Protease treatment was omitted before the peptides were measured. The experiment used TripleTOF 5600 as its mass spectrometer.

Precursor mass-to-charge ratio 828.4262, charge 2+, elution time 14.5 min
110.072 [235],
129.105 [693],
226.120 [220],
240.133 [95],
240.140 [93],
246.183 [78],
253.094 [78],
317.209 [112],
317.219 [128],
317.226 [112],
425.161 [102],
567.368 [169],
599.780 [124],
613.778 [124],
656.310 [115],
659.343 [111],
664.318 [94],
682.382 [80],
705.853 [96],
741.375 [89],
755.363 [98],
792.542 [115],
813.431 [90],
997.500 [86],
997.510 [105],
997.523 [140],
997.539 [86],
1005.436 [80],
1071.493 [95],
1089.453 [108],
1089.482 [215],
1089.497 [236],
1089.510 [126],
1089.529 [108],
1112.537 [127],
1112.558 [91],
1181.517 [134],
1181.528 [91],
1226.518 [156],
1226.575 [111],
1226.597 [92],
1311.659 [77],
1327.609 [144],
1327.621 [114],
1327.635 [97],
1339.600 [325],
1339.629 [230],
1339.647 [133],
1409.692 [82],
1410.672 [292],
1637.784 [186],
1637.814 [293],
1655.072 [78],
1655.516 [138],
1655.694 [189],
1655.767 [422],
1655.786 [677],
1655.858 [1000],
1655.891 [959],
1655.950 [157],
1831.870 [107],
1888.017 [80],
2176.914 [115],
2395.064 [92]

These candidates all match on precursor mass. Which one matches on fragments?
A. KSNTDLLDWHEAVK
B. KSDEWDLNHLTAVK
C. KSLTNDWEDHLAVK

C

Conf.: 99%
Matched peaks:
1410.67,b12
110.07,imm. H
1339.63,b11
1089.48,b9
567.37,y5
317.22,y3
1112.54,y9
613.78,b10 2+
1327.62,y11
659.34,b6
1226.58,y10
997.51,y8
755.36,b13 2+
1071.49,b9-H2O
664.32,y11 2+
682.38,y6
246.18,y2